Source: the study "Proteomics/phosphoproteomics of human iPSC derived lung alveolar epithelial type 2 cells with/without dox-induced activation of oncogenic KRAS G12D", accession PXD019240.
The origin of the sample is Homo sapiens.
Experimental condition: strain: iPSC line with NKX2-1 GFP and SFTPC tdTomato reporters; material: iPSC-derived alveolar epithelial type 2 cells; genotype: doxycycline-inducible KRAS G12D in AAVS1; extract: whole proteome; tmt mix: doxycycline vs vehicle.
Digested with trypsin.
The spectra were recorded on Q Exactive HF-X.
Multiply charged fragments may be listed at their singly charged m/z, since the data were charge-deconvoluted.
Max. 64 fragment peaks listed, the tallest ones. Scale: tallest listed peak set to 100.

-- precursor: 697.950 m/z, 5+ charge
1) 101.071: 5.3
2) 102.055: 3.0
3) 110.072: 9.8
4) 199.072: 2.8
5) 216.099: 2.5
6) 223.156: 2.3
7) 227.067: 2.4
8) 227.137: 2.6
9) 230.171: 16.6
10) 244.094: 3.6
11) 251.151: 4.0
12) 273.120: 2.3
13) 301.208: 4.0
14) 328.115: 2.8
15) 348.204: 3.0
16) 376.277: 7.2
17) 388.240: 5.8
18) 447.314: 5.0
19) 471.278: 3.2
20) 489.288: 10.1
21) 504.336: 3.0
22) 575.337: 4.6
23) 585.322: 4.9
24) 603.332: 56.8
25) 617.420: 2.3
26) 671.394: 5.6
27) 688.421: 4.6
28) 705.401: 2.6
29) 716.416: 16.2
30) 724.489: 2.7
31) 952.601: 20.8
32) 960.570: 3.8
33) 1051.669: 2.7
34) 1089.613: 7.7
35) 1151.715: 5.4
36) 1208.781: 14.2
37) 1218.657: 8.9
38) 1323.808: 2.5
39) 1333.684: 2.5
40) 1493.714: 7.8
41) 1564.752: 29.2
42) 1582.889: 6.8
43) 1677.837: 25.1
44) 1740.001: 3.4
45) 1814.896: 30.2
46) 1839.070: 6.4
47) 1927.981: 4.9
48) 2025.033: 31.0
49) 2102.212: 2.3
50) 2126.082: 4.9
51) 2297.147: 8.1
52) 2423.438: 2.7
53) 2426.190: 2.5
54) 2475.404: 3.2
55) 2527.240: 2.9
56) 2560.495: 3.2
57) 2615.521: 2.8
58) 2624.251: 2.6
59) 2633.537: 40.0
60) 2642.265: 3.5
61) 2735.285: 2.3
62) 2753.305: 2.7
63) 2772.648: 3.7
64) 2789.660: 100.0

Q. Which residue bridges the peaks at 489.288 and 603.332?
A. The difference is 114.044, which corresponds to asparagine (N), residue mass 114.043.

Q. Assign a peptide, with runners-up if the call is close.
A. (+229.16)-ASTNIQDTEGNTPLHLAC(+57.02)DEERVEEAK(+229.16) - very strong

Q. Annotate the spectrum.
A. Q immonium = 101.071 | E immonium = 102.055 | H immonium = 110.072 | int TN = 216.099 | int LH-CO = 223.156 | whole tag = 230.171 | int QD = 244.094 | int LH = 251.151 | int GNT = 273.120 | b1 = 301.208 | int PLH = 348.204 | y1 = 376.277 | b2 = 388.240 | y2 = 447.314 | b3-H2O = 471.278 | b3 = 489.288 | a4 = 575.337 | b4-H2O = 585.322 | b4 = 603.332 | a5 = 688.421 | y4 = 705.401 | b5 = 716.416 | y6 = 960.570 | y7 = 1089.613 | y8 = 1218.657 | y9 = 1333.684 | y10 = 1493.714 | y11 = 1564.752 | y12 = 1677.837 | y13 = 1814.896 | y14 = 1927.981 | y15 = 2025.033 | y16 = 2126.082 | y18 = 2297.147 | y19 = 2426.190 | y20 = 2527.240 | y21-H2O = 2624.251 | y21 = 2642.265 | y22-NH3 = 2753.305

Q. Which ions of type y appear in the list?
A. y1, y2, y4, y6, y7, y8, y9, y10, y11, y12, y13, y14, y15, y16, y18, y19, y20 and y21.

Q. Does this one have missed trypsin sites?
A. Count: 1. Location: after R22.

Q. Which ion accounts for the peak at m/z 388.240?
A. Identity of m/z 388.240: b2 - the first 2 residues (AS), charge 1+.